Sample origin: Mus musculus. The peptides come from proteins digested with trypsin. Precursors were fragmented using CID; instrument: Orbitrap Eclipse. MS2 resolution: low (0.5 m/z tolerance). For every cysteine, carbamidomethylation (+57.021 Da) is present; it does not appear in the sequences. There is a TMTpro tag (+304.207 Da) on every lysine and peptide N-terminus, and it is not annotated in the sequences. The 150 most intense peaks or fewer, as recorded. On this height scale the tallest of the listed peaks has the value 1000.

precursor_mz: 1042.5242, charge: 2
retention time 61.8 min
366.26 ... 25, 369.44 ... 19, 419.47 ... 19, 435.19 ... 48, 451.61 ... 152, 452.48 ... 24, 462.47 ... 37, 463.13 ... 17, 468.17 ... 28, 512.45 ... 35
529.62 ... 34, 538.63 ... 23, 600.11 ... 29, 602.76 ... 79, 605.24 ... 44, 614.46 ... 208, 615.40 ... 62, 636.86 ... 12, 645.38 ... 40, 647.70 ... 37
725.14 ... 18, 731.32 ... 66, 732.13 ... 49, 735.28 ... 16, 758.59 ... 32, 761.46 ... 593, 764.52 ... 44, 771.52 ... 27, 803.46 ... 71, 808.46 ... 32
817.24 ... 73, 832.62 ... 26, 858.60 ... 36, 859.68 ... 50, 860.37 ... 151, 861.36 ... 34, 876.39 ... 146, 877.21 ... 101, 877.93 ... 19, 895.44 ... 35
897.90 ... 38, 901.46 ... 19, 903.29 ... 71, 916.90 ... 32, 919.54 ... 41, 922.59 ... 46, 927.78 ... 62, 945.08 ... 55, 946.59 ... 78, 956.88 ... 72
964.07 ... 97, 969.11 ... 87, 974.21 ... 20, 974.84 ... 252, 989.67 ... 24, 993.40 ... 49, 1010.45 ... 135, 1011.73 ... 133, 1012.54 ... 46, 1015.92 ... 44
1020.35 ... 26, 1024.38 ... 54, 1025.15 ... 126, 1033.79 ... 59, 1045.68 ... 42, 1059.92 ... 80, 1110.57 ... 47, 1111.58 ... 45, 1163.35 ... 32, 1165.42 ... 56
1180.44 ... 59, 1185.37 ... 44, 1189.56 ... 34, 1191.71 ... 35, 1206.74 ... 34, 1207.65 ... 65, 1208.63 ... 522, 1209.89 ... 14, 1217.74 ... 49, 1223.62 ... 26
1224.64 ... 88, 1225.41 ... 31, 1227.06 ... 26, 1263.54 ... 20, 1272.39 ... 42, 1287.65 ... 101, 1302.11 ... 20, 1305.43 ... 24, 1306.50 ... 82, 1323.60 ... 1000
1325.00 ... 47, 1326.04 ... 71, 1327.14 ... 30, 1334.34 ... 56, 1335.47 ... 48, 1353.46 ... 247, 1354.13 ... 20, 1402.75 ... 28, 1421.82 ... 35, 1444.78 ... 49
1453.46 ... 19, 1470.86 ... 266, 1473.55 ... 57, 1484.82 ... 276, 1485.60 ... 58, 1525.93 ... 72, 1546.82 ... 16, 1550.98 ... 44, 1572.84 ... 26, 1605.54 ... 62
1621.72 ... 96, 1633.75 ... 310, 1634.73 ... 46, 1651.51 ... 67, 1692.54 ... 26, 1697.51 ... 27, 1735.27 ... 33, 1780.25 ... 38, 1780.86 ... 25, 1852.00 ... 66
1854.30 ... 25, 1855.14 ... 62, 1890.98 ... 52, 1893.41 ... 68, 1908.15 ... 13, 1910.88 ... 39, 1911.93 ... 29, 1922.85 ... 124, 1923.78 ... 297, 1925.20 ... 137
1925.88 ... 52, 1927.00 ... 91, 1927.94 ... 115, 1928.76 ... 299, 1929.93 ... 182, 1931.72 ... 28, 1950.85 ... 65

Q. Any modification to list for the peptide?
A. No modifications to list.

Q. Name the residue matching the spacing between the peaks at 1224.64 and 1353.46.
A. Observed 128.82, residue mass 129.04, matched to glutamate (E).

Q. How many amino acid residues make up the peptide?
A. It contains 12 residues.

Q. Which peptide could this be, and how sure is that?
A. GTHMENAYDFYK 0.99

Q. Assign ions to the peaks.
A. 1323.60 b9; 761.46 y3; 1208.63 b8; 1633.75 b11; 1484.82 y9; 1470.86 b10; 1353.46 y8; 614.46 y2; 451.61 y1; 860.37 b5; 876.39 y4; 877.21 y4 iso1; 1621.72 y10; 1224.64 y7; 1306.50 b9-NH3; 731.32 b4; 1207.65 y7-NH3; 615.40 y2 iso1; 1110.57 y6; 1634.73 b11 iso1; 1045.68 b7; 861.36 b5 iso1; 452.48 y1 iso1

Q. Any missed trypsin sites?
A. Count: 0.

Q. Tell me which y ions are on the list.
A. y1, y2, y3, y4, y6, y7, y8, y9 and y10.

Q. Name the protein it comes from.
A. Hydroxymethylglutaryl-CoA synthase, mitochondrial (Hmgcs2, P54869), residues 232 to 243.